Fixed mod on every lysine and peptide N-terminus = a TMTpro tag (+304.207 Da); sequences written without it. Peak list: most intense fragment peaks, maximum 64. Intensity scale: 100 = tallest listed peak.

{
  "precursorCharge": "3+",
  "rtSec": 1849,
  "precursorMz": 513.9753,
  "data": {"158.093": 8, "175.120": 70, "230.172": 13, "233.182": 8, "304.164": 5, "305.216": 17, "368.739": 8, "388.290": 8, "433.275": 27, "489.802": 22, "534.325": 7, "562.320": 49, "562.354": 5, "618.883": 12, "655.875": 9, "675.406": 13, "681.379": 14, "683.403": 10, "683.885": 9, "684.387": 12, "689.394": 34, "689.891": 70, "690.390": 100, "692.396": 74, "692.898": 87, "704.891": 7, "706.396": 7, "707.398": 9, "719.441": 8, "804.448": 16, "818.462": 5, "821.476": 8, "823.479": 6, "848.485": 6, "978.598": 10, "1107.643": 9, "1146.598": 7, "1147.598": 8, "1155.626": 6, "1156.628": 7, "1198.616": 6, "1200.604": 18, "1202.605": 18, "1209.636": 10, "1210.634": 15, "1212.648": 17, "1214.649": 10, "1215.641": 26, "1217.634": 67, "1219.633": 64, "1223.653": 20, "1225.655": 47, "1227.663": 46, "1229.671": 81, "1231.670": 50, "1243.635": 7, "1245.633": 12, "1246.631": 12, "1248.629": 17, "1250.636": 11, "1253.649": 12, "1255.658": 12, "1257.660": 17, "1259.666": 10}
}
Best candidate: QEIEKER
How sure: 60%
Runners-up: QELEKER, probability 40%
Observed mass: 1538.904 Da
Ions assigned for the first candidate:
y1-17 158.093
y1 175.120
y2 304.164
whole tag 305.216
y3(2+) 368.739
b1 433.275
y5(2+) 489.802
a2 534.325
b2 562.320
b5(2+) 618.883
b3 675.406
b6(2+) 683.403
y3-17 719.441
b4 804.448
y4-17 848.485
y5 978.598
y6 1107.643

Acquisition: Sample species: Mus musculus. Conditions of this sample: run type: fraction series; material: cerebellum; fraction: 54. The digesting enzyme was trypsin. Setup: Orbitrap Exploris 480, HCD.